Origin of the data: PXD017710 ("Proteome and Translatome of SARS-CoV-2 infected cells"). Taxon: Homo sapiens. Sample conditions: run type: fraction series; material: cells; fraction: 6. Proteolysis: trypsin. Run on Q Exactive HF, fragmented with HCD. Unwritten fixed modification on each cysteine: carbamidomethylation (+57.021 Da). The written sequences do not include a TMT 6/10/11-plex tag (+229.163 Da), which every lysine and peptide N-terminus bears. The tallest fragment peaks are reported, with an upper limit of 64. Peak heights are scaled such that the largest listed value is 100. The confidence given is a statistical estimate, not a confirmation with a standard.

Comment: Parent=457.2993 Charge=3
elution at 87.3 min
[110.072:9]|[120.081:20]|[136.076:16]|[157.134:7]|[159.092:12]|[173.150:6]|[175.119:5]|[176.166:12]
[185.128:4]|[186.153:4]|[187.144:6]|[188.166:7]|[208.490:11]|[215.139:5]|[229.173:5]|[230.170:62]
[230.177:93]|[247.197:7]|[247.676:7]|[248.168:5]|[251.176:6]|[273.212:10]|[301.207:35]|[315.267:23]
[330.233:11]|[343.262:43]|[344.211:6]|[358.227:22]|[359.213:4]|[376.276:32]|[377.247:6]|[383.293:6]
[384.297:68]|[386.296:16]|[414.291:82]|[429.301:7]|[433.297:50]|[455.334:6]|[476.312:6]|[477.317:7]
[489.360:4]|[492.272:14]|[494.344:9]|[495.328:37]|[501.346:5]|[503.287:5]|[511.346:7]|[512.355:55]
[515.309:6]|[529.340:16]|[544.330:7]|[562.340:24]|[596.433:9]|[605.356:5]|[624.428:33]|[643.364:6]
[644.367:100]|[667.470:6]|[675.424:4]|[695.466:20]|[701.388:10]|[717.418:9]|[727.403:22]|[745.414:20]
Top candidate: AIPLALEGK
Match confidence: 0.99
PTMs: only the fixed ones | Calculated mass: 1368.8746 Da | Precursor mass error: +1.0 ppm | Matched intensity: 34% | Bond coverage: 8 of 8 | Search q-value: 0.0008 | Precursor neutral mass: 1368.876 Da
Matched peaks:
[110.072:9] <none>|[120.081:20] <none>|[136.076:16] <none>|[157.134:7] <none>|[159.092:12] <none>|[173.150:6] <none>|[175.119:5] <none>|[176.166:12] <none>
[185.128:4] <none>|[186.153:4] <none>|[187.144:6] <none>|[188.166:7] <none>|[208.490:11] <none>|[215.139:5] <none>|[229.173:5] <none>|[230.170:62] <cleaved tag>
[230.177:93] <none>|[247.197:7] <none>|[247.676:7] <none>|[248.168:5] <none>|[251.176:6] <none>|[273.212:10] <a1+>|[301.207:35] <b1+>|[315.267:23] <none>
[330.233:11] <none>|[343.262:43] <none>|[344.211:6] <none>|[358.227:22] <none>|[359.213:4] <none>|[376.276:32] <y1+>|[377.247:6] <none>|[383.293:6] <none>
[384.297:68] <none>|[386.296:16] <a2+>|[414.291:82] <b2+>|[429.301:7] <none>|[433.297:50] <y2+>|[455.334:6] <none>|[476.312:6] <none>|[477.317:7] <none>
[489.360:4] <none>|[492.272:14] <none>|[494.344:9] <none>|[495.328:37] <none>|[501.346:5] <none>|[503.287:5] <none>|[511.346:7] <b3+>|[512.355:55] <none>
[515.309:6] <none>|[529.340:16] <none>|[544.330:7] <y3-H2O+>|[562.340:24] <y3+>|[596.433:9] <a4+>|[605.356:5] <none>|[624.428:33] <b4+>|[643.364:6] <none>
[644.367:100] <none>|[667.470:6] <a5+>|[675.424:4] <y4+>|[695.466:20] <b5+>|[701.388:10] <none>|[717.418:9] <none>|[727.403:22] <none>|[745.414:20] <none>